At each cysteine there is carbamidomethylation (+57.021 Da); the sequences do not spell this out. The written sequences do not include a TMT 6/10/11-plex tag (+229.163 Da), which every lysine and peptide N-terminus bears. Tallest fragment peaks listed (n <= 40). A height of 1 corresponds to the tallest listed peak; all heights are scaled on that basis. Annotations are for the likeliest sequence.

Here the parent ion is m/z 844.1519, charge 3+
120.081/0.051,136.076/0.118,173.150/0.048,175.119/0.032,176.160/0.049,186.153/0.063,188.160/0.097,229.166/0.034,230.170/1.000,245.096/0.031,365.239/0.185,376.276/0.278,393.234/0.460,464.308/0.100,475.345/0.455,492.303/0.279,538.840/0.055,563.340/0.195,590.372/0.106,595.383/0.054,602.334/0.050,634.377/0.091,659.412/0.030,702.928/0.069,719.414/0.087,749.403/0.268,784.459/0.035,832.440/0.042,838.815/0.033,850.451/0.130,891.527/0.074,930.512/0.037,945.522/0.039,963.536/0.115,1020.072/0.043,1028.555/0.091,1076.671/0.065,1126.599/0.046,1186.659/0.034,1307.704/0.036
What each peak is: 376.28 is y1, 475.35 is y2, 590.37 is y3, 719.41 is y4, 1076.67 is y5, 538.84 is y5^2+, 595.38 is y6^2+, 659.41 is y7^2+, 702.93 is y8^2+, 784.46 is y9^2+, 891.53 is y11^2+, 1020.07 is y14^2+, 393.23 is b1, 492.30 is b2, 563.34 is b3, 634.38 is b4, 749.40 is b5, 850.45 is b6, 963.54 is b7, 1126.60 is b8, 1028.56 is b14^2+, 832.44 is b6-18, 945.52 is b7-18, 365.24 is a1, 464.31 is a2, 602.33 is internal KED, 136.08 is immonium Y, 230.17 is cleaved tag
ID: YVAADTLYSQIKEDVK, probability 99%
Mods: only the fixed ones | Molecular formula: C107[13C]12H191N22[15N]3O34 | Precursor mass error: +1.6 ppm | Protein match: Dystonin (Dst, Q91ZU6) | Protein's organism: Mus musculus | Order taken from the database: none

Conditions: The sample under study is from Mus musculus. The sample: strain: C57BL/6 background; material: tibialis anterior muscle; health: mixed: healthy and Duchenne muscular dystrophy models; time: 16 weeks of age; multiplexed genotypes: wild type, mdx, mdx52 (3 mice each); fraction: IEF fraction 56. Digested with trypsin. Measured on Q Exactive (HCD).